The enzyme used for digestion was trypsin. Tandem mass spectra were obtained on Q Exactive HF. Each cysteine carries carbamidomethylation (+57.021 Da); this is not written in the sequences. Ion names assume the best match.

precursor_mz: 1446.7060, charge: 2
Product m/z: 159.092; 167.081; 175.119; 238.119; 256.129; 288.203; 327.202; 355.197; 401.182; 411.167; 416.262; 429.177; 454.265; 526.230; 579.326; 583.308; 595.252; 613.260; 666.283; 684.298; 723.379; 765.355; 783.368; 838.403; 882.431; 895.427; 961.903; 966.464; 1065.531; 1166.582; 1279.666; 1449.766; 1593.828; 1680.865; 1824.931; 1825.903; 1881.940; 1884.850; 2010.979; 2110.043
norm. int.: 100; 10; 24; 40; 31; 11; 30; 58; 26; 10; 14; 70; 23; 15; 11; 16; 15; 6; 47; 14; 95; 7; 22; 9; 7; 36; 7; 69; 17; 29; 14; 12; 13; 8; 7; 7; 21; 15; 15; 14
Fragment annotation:
m/z 175.12: y1 +R
m/z 288.20: y2 +L
m/z 416.26: y3 +Q
m/z 579.33: y4 +Y
m/z 723.38: y6 +GS
m/z 838.40: y7 +D
m/z 895.43: y8 +G
m/z 966.46: y9 +A
m/z 1065.53: y10 +V
m/z 1166.58: y11 +T
m/z 1279.67: y12 +L
m/z 1449.77: y14 +GL
m/z 1593.83: y16 +GS
m/z 1680.87: y17 +S
m/z 1881.94: y20 +GGS
m/z 2010.98: y21 +E
m/z 2110.04: y22 +V
m/z 429.18: b3 +[Formyl]-VDW
m/z 526.23: b4 +P
m/z 613.26: b5 +S
m/z 684.30: b6 +A
m/z 783.37: b7 +V
m/z 882.43: b8 +V
m/z 411.17: b3-H2O
m/z 595.25: b5-H2O
m/z 666.28: b6-H2O
m/z 765.36: b7-H2O
m/z 401.18: a3
m/z 238.12: int PSA-H2O
m/z 256.13: int PSA
m/z 355.20: int PSAV
m/z 454.27: int PSAVV
m/z 583.31: int PSAVVE
m/z 159.09: imm. W
Shortlist:
* [Formyl]-VDWPSAVVEGGSSGSGLLTVAGDGSYQLR | 0.85
Mods: formylation on the N-terminus
Precursor error: +1.3 ppm
Matched intensity: 92%
Bond coverage: 21 of 28
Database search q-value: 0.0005
Neutral mass: 2891.397 Da
Stretches of unproven order: V1-W3, G10-S12, G14-S15, G16-L17, G24-S25